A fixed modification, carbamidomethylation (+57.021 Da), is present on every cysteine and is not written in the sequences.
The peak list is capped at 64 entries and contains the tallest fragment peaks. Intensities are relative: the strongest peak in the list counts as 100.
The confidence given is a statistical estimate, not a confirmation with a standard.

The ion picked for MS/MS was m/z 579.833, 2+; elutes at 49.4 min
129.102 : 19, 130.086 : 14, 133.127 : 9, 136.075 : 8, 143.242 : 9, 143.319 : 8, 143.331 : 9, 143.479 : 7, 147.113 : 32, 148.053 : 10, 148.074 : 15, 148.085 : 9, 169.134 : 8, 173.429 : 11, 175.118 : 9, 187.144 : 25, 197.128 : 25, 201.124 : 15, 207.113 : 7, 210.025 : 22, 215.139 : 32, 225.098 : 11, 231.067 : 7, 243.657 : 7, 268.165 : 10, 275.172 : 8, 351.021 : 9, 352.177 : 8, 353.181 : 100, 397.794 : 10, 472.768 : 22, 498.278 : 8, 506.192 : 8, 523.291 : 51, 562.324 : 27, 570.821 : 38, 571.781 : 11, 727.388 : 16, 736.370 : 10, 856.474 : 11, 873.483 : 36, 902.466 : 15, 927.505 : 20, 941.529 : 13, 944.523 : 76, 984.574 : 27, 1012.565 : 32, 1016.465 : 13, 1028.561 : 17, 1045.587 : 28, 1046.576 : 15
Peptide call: LTASLRQNGAK
P(correct): 99%
PTMs: none; Theoretical neutral mass: 1157.6517 Da; Intensity explained: 54%; Backbone bonds with an ion: 6 of 10
Fragment annotation: 147.113 (y1) | 275.172 (y3) | 873.483 (y8) | 944.523 (y9) | 472.768 (y9^2) | 1045.587 (y10) | 523.291 (y10^2) | 215.139 (b2) | 941.529 (b9) | 1012.565 (b10) | 129.102 (y1-18) | 130.086 (y1-17) | 201.124 (y2-17) | 856.474 (y8-17) | 927.505 (y9-17) | 1028.561 (y10-17) | 197.128 (b2-18) | 268.165 (b3-18) | 187.144 (a2) | 570.821 (prec-18^2)

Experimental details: Protein cleavage by trypsin. Spectra were recorded on Orbitrap Fusion using HCD fragmentation.